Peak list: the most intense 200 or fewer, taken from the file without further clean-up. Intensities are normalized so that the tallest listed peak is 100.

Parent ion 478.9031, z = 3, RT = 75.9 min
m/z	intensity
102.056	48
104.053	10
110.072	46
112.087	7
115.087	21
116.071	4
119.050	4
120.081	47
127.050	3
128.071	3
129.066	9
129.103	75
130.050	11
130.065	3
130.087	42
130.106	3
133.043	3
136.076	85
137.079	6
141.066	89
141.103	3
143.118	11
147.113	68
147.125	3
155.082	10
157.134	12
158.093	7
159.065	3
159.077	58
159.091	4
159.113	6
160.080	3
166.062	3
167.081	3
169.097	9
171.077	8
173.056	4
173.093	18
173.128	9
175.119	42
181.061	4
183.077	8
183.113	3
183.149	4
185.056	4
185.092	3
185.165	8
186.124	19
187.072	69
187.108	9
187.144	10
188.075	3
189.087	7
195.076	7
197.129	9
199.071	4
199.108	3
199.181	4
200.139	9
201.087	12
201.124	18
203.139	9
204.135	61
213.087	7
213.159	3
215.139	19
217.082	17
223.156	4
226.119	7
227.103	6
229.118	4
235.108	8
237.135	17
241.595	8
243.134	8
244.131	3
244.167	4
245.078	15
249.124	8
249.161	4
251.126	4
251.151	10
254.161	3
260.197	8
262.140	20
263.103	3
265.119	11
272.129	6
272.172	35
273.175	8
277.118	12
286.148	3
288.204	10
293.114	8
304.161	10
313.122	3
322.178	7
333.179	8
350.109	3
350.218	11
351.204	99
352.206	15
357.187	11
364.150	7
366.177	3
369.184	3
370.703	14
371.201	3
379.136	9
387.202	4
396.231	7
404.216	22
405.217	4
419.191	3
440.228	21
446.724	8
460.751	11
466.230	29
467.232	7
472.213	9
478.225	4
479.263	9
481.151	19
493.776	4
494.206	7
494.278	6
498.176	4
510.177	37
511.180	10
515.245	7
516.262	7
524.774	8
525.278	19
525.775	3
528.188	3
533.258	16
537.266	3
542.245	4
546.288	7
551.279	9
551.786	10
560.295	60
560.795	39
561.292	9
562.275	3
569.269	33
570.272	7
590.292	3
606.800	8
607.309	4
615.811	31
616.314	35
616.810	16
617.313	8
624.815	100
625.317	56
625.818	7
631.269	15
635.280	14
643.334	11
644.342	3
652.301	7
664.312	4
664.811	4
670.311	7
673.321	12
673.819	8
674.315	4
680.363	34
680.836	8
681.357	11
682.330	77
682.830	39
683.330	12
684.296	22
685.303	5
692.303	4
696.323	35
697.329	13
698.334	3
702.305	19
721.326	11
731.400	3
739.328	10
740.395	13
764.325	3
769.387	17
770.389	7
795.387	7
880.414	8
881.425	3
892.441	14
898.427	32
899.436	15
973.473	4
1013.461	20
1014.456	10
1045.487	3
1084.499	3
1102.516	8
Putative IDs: {"ADEARPN[+0.9840]TIDFGK": "very high"}
Mods: deamidation on N7
Precursor error: +6.1 ppm
Matched intensity: 46%
Bonds covered: 11 of 12
Protein's organism: Homo sapiens
Measured neutral mass: 1433.687 Da
Stretches of unproven order: T8-I9
Identified fragments:
y11^2	624.815
y3	351.204
y12^2	682.330
y1-H2O	129.103
b2	187.072
y1	147.113
y2	204.135
y10^2	560.295
a2	159.077
y11^2 M+1	625.317
imm(E)	102.056
imm(F)	120.081
y1-NH3	130.087
y12^2 M+1	682.830
y10^2 M+1	560.795
y11-H2O^2 M+1	616.314
y6	680.363
y11-H2O^2	615.811
y4	466.230
ARPN[+0.9840] internal	440.228
y2-H2O	186.124
y11-H2O^2 M+2	616.810
y3 M+1	352.206
y8	892.441
y12-H2O^2	673.321
y12^2 M+2	683.330
EAR internal	357.187
y10-NH3^2	551.786
y2-NH3	187.108
DEAR internal	472.213
y10^2 M+2	561.292
y12-H2O^2 M+1	673.819
y9^2	524.774
y8^2	446.724
y11-H2O^2 M+3	617.313
y11^2 M+2	625.818
y9-NH3^2	516.262
y7	795.387
imm(R-NH3)	112.087
y4 M+1	467.232
b5^2	272.129
y12-H2O^2 M+2	674.315
PN[+0.9840]TID internal	542.245
a2 M+1	160.080
b2 M+1	188.075
b10	1084.499

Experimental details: Source species: Homo sapiens. Conditions of this sample: material: colorectal tissue, microdissected cells (FFPE); clinical group: adenoma. The digest was prepared with trypsin. Frag. method: HCD.